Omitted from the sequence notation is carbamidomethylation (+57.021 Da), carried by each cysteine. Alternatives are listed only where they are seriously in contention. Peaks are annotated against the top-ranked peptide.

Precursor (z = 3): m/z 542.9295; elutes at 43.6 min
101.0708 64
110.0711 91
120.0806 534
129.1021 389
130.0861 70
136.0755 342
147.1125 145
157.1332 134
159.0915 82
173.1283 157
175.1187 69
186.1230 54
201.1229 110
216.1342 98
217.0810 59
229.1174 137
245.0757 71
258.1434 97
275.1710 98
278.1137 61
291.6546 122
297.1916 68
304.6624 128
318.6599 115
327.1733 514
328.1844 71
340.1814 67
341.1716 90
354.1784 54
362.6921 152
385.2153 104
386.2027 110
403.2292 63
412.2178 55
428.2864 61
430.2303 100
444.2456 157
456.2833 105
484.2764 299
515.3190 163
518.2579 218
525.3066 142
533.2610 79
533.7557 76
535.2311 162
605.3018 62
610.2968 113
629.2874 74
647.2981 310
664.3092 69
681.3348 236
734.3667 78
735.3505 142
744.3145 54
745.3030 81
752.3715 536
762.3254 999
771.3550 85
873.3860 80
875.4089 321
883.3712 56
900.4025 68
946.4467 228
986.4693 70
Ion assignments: 147.1125 (y1) | 275.1710 (y2) | 403.2292 (y3) | 518.2579 (y4) | 647.2981 (y5) | 762.3254 (y6) | 875.4089 (y7) | 946.4467 (y8) | 610.2968 (b5) | 681.3348 (b6) | 341.1716 (b6^2+) | 752.3715 (b7) | 129.1021 (y1-H2O) | 130.0861 (y1-NH3) | 258.1434 (y2-NH3) | 386.2027 (y3-NH3) | 629.2874 (y5-H2O) | 744.3145 (y6-H2O) | 745.3030 (y6-NH3) | 664.3092 (b6-NH3) | 734.3667 (b7-H2O) | 735.3505 (b7-NH3) | 186.1230 (GK internal) | 201.1229 (LD-CO internal) | 217.0810 (DE-CO internal) | 229.1174 (LD internal) | 245.0757 (DE internal) | 278.1137 (NY internal) | 101.0708 (imm(Q)) | 120.0806 (imm(F)) | 136.0755 (imm(Y))
Peptide matches: {"FGKNYAALDEDQQK": "99%"}
PTMs: none
Formula: C71H107N19O25
Calculated mass: 1625.7686 Da
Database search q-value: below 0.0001
Order taken from the database: F1-Y5

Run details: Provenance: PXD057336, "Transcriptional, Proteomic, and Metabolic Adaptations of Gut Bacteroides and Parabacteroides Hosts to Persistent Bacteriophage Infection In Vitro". enzyme=trypsin. These are HCD spectra acquired on Orbitrap Exploris 480.